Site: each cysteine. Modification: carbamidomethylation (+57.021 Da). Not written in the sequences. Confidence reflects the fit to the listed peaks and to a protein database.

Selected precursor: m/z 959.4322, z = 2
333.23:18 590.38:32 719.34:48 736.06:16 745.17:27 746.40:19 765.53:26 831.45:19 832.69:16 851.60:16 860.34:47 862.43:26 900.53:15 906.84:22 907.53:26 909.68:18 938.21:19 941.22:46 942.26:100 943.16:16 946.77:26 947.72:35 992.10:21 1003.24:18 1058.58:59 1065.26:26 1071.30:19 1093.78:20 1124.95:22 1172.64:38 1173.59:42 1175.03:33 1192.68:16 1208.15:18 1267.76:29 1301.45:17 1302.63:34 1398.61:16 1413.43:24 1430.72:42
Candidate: ADSDVQEDPELQ[+0.9840]AWWK, 95%
Chemical formula: C85H120N20O31
Monoisotopic mass: 1916.8428 Da
Intensity explained: 31%
Species: Ceratopteris richardii
Order not fixed by the main ion series: A1-D4, P9-L11, A13-W14, W15-K16
Identified fragments: {"y2": 333.23, "y4": 590.38, "y5": 719.34, "y8": 1058.58, "y9": 1173.59, "y10": 1302.63, "y11": 1430.72, "y12^2+": 765.53, "b8": 860.34}

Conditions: The sample analysed here came from Ceratopteris richardii. The sample: run type: fraction series; material: frond extract; extract: native extract, size exclusion chromatography. Enzymatic digestion was performed using trypsin. Spectrometer: Orbitrap Fusion. Fragment tolerance: 0.5 m/z.